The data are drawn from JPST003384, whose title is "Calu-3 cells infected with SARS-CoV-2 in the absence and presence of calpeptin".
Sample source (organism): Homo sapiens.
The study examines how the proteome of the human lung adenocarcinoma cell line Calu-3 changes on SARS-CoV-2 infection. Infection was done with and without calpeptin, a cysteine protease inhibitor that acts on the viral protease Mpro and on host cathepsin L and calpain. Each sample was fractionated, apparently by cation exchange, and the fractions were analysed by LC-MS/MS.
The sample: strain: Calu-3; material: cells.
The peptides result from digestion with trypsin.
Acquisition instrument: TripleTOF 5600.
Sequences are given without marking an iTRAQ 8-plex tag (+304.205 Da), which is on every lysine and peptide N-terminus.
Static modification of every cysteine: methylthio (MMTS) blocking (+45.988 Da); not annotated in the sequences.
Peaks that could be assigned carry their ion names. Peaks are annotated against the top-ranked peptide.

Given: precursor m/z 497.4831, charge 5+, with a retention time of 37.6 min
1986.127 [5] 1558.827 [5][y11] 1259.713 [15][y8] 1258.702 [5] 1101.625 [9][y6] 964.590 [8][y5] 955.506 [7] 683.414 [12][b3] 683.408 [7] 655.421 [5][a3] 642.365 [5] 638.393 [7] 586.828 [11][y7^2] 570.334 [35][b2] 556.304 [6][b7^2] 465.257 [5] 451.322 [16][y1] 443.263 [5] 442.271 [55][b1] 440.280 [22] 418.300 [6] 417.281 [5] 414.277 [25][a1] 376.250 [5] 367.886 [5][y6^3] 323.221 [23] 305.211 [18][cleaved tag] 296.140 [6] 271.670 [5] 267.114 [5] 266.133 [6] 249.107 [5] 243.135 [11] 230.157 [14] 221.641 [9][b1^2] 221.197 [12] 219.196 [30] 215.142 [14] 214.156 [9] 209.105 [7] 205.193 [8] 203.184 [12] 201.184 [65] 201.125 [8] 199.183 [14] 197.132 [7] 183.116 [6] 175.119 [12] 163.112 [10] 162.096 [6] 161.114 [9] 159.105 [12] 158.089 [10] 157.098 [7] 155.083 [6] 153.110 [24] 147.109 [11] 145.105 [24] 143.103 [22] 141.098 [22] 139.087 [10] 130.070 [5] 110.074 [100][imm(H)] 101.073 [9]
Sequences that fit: {"HQLLEADISAHEDRLK": "high"}
Mods: only the fixed ones
Chemical formula: C94[13C]14H179N31[15N]2O33
Precursor error: +1.5 ppm
Share of listed intensity explained: 38%
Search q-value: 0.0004
Taxon: Homo sapiens
Order not fixed by the main ion series: L4-E5, A6-D7, E12-L15